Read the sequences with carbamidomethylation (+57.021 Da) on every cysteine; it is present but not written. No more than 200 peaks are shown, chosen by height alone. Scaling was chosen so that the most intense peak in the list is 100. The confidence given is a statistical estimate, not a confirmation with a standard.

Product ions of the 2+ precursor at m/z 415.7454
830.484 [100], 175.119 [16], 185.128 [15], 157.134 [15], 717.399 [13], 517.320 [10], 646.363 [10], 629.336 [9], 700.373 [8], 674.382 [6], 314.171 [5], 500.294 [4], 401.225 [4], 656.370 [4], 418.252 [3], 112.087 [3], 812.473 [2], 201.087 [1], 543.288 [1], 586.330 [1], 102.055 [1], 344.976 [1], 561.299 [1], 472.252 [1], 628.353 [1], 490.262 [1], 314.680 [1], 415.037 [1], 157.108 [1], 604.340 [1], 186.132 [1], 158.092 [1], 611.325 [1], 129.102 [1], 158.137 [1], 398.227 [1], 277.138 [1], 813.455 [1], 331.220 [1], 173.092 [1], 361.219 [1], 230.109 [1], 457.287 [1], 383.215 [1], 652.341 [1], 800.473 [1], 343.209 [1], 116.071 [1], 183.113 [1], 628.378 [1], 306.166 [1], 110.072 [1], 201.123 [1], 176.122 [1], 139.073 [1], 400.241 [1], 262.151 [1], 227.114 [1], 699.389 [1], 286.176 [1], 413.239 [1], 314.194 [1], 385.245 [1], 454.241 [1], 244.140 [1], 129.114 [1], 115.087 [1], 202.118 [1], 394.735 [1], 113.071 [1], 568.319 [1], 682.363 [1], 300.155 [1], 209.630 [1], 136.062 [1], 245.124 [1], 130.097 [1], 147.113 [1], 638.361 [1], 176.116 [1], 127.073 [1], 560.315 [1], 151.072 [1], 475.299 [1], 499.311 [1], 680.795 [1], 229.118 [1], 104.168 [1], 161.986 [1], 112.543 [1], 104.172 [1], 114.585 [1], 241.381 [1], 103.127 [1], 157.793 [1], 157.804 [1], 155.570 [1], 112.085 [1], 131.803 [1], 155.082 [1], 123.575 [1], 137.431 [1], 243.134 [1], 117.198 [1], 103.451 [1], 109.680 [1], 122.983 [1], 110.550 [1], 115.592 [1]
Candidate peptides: {"LAEVSRR": "99%"}
Chemical formula: C34H63N13O11
Bond coverage: 6 of 6
Precursor neutral mass: 829.476 Da
Order not fixed by the main ion series: none
Ion assignments: [(102.055, "immonium E"), (112.087, "immonium R-NH3"), (129.114, "immonium R"), (157.108, "y1-H2O+"), (157.134, "a2+"), (158.092, "y1-NH3+"), (173.092, "int. AE-CO"), (175.119, "y1+"), (176.122, "y1+ M+1"), (185.128, "b2+"), (186.132, "b2+ M+1"), (201.087, "int. AE"), (201.123, "int. EV-CO"), (229.118, "int. EV"), (244.140, "int. SR"), (286.176, "a3+"), (300.155, "int. AEV"), (314.171, "b3+"), (314.194, "y2-NH3+"), (314.680, "y5-H2O++"), (331.220, "y2+"), (343.209, "int. VSR"), (385.245, "a4+"), (400.241, "y3-H2O+"), (401.225, "y3-NH3+"), (413.239, "b4+"), (418.252, "y3+"), (472.252, "int. EVSR"), (499.311, "y4-H2O+"), (500.294, "y4-NH3+"), (517.320, "y4+"), (628.353, "y5-H2O+"), (628.378, "a6+"), (629.336, "y5-NH3+"), (638.361, "b6-H2O+"), (646.363, "y5+"), (656.370, "b6+"), (699.389, "y6-H2O+"), (700.373, "y6-NH3+"), (717.399, "y6+"), (830.484, "p+")]

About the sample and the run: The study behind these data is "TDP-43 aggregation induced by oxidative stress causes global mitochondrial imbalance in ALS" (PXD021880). The sample is from Mus musculus. The digestion used trypsin. MS/MS acquired on Q Exactive HF. The software merged each recognised isotope cluster into one peak at charge 1.